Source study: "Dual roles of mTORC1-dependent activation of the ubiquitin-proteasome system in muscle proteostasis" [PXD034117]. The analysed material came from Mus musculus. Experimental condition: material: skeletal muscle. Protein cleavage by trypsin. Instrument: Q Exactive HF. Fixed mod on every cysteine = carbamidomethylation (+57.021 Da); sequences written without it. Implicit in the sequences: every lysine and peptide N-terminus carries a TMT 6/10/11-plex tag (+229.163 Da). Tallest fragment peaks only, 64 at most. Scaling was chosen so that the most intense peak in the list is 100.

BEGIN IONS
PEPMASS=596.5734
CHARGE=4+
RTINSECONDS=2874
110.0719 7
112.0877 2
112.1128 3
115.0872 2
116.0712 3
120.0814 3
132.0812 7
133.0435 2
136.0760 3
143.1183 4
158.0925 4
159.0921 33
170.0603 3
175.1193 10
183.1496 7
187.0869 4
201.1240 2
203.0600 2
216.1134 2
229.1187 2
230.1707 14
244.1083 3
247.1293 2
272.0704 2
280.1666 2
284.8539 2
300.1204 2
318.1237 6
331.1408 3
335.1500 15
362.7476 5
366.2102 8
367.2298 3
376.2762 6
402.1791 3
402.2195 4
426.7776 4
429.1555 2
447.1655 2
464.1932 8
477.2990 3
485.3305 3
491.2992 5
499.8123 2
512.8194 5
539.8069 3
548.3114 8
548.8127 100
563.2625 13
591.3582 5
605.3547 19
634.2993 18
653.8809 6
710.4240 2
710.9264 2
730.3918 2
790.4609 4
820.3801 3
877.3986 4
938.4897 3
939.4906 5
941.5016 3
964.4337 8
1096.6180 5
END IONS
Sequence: HKQEDIPISGWAVECR
Match probability: 0.99
Close rivals: none
Bond coverage: 15 of 15 | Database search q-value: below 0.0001 | Protein match: Propionyl-CoA carboxylase alpha chain, mitochondrial (Pcca, Q91ZA3) | Residues: 380-395 | Measured neutral mass: 2382.264 Da
Explained peaks:
110.0719 imm(H)
112.0877 imm(R-NH3)
133.0435 imm(C(cam))
158.0925 y1-NH3
159.0921 imm(W)
175.1193 y1
201.1240 int(IS)
216.1134 int(GW-CO)
229.1187 int(DI)
230.1707 intact tag
244.1083 int(GW)
284.8539 b3^3
318.1237 y2-NH3
331.1408 int(SGW)
335.1500 y2
362.7476 b2^2
366.2102 b5^3
367.2298 b1
402.1791 y6-NH3^2
426.7776 b3^2
447.1655 y3-NH3
464.1932 y3
491.2992 b4^2
539.8069 b5-H2O^2
548.8127 b5^2
563.2625 y4
605.3547 b6^2
634.2993 y5
653.8809 b7^2
710.4240 b8^2
710.9264 b8^2+i
730.3918 int(KQED)
820.3801 y6
877.3986 y7
964.4337 y8
1096.6180 b5